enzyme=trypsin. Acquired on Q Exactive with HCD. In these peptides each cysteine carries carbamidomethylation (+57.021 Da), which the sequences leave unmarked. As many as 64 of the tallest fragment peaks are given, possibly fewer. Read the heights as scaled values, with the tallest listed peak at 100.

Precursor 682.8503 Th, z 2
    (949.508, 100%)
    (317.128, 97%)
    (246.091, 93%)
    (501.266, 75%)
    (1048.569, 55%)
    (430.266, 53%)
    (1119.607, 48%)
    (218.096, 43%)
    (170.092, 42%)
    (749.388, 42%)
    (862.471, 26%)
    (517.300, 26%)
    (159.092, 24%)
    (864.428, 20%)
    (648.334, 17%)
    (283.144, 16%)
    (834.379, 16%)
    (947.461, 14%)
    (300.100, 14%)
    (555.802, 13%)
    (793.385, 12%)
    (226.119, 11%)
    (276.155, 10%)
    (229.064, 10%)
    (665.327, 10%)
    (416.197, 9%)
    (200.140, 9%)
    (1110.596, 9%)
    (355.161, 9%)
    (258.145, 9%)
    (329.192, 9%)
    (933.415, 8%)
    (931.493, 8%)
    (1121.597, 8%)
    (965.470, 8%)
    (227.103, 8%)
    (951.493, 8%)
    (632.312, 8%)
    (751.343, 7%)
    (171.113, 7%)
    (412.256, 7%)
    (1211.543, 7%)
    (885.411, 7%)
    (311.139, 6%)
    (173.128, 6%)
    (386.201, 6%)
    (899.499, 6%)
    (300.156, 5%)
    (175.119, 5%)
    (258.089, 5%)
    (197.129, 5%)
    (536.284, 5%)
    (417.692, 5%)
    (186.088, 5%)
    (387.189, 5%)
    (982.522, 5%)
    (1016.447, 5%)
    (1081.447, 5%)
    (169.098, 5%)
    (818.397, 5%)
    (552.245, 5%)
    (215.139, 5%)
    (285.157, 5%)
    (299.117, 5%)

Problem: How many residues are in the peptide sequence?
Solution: 13 residues in total.

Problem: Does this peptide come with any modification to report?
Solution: Negative.

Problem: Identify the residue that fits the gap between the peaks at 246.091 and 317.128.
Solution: It works out to 71.037, which fits alanine (A) (residue mass 71.037).

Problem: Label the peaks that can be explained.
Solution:
197.129  int LT-H2O
215.139  int LT
218.096  a2
229.064  b2-NH3
246.091  b2
258.145  int AVS
299.117  b3-H2O
300.100  b3-NH3
317.128  b3
412.256  y4-H2O
416.197  b4
430.266  y4
517.300  y5
648.334  y6
749.388  y7
862.471  y8
931.493  y9-H2O
949.508  y9
1048.569  y10
1119.607  y11

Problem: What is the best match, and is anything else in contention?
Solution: NMAVSLTMSPSVK
Conf.: very high
Probably co-isolated: IGEVHEGAATM(ox)DWMPQEK, charge 3, m/z 682.31; its peaks: b2 171.113, y2 276.155, b3 300.156, y4 501.266, b5 536.284, y5 632.312, b6 665.327, b8 793.385, y7 933.415, b10 965.470